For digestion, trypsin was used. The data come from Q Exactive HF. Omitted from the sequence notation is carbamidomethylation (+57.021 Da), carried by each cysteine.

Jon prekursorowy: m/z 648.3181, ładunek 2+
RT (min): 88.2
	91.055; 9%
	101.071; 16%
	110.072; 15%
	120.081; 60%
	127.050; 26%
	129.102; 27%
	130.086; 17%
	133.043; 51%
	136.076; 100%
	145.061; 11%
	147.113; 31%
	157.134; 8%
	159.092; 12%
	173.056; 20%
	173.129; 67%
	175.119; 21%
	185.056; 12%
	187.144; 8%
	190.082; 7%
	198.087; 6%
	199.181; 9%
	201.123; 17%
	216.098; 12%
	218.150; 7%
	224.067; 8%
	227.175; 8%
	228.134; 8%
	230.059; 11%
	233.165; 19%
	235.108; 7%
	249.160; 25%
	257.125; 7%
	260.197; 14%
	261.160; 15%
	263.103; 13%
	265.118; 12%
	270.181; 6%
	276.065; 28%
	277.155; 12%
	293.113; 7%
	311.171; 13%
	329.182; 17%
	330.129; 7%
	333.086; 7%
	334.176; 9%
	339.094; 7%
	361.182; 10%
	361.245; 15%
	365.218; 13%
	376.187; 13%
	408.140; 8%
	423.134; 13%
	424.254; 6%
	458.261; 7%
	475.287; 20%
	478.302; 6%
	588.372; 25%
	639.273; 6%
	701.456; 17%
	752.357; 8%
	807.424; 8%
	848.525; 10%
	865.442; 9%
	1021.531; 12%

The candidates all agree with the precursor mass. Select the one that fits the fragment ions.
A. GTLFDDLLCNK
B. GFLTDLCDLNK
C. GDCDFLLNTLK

C
Looking at matched b and y ions, we get 2 for A, 2 for B and 9 for C.

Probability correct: 0.99
Peak identities: [(120.081, "imm F"), (133.043, "imm C(cam)"), (147.113, "y1"), (129.102, "y1-H2O"), (588.372, "y5"), (173.056, "b2"), (475.287, "y4"), (701.456, "y6"), (329.182, "int. LNT"), (130.086, "y1-NH3"), (361.245, "y3"), (260.197, "y2"), (311.171, "int. LNT-H2O"), (376.187, "int. DFL"), (423.134, "int. CDF"), (145.061, "a2"), (848.525, "y7"), (458.261, "y4-NH3"), (333.086, "b3")]